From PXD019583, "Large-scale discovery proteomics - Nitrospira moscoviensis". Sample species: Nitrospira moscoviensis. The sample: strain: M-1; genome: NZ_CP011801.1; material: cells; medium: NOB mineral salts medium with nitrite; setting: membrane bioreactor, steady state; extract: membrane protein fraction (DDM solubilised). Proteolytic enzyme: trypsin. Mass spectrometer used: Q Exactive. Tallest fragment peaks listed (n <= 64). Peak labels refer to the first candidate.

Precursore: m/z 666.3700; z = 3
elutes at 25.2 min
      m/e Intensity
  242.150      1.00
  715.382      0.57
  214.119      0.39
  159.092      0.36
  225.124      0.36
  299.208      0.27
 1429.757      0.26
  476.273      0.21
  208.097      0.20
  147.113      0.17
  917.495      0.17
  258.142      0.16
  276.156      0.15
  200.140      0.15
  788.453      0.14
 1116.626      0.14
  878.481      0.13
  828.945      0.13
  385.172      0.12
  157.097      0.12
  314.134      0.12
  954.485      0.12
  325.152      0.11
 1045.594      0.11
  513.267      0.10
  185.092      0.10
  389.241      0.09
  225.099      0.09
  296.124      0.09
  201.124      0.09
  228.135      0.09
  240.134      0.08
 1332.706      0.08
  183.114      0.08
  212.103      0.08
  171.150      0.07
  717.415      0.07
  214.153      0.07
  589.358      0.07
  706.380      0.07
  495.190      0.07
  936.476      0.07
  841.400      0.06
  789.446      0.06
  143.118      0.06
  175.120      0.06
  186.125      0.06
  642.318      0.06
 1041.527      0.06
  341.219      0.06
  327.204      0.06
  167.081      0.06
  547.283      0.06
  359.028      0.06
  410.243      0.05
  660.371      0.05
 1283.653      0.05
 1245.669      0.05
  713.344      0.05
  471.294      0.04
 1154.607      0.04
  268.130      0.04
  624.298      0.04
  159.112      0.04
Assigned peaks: y1 = 147.11, y2 = 276.16, y3 = 389.24, y4 = 476.27, y5 = 589.36, y6 = 717.42, y7 = 788.45, y8 = 917.50, y9 = 1045.59, y10 = 1116.63, y11 = 1245.67, y12 = 1332.71, y13 = 1429.76, y13++ = 715.38, y16++ = 828.95, y17++ = 878.48, b2 = 242.15, b3 = 341.22, y2-H2O = 258.14, y13-H2O++ = 706.38, b2-NH3 = 225.12, a2 = 214.15, precursor-H2O+++ = 660.37, internal VG = 157.10, internal PS-H2O = 167.08, internal IS-H2O = 183.11, internal PS = 185.09, internal AK = 200.14, internal IS = 201.12, internal VGG = 214.12, internal QV = 228.14, internal PSE-H2O = 296.12, internal PSE = 314.13, internal VGGL = 327.20, internal PSEA = 385.17, internal PSEAK = 513.27
Candidate peptides:
1. LQVGGLPSEAKEAQISLEK (99%)
Mods: none
Error: +2.1 ppm
Intensity explained: 71%
Bonds covered: 15 of 18
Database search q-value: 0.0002
Protein match: ATP synthase epsilon chain (atpC, A0A0K2G708)
Taxon: Nitrospira moscoviensis